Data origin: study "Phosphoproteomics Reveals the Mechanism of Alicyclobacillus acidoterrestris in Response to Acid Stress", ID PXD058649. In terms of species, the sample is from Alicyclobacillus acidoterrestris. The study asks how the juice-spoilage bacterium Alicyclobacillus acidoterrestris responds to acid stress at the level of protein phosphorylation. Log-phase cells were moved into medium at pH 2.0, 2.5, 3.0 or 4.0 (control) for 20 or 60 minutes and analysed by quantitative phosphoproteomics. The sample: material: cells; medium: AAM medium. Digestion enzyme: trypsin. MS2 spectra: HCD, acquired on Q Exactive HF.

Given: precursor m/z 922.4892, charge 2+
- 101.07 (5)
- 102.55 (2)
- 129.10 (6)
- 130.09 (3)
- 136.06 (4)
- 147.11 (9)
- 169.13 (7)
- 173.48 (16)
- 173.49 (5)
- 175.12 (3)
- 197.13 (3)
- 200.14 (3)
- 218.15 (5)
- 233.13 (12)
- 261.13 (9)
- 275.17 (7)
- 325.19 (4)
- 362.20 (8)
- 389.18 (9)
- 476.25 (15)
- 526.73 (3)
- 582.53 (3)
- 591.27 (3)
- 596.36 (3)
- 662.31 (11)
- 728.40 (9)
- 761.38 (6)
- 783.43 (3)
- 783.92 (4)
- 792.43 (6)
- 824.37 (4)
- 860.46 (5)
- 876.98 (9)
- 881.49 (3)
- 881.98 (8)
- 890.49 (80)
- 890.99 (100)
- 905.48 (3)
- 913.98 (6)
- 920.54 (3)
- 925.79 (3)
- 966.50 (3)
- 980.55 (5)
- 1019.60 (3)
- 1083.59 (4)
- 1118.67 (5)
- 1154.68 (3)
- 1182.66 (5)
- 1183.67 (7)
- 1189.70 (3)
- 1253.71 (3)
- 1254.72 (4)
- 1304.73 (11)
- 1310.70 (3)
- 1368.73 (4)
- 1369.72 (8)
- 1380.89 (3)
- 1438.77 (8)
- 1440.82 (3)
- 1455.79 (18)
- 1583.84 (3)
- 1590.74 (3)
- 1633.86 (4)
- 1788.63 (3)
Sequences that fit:
- M[Oxidation]IQPQTRLVVADNSGAK (confident, 99%)
Modified residues: oxidation on M1; Share of listed intensity explained: 79%; Backbone bonds with an ion: 11 of 16; Species: Alicyclobacillus acidoterrestris; Measured neutral mass: 1842.964 Da
Peak annotations: 147.11 y1; 218.15 y2; 275.17 y3; 362.20 y4; 476.25 y5; 591.27 y6; 662.31 y7; 761.38 y8; 860.46 y9; 1455.79 y14; 728.40 y14++; 1583.84 y15; 792.43 y15++; 261.13 b2; 389.18 b3; 1083.59 b9; 1182.66 b10; 1253.71 b11; 1368.73 b12; 129.10 y1-H2O; 130.09 y1-NH3; 200.14 y2-H2O; 1438.77 y14-NH3; 783.43 y15-H2O++; 783.92 y15-NH3++; 197.13 b2-CH4SO; 325.19 b3-CH4SO; 920.54 b8-CH4SO; 1019.60 b9-CH4SO; 1118.67 b10-CH4SO; 1189.70 b11-CH4SO; 1304.73 b12-CH4SO; 1633.86 b16-CH4SO; 233.13 a2; 890.49 precursor-CH4SO++; 913.98 precursor-NH3++; 101.07 immonium Q; 890.99 precursor-CH4SO++ 13C; 1183.67 b10 13C; 1254.72 b11 13C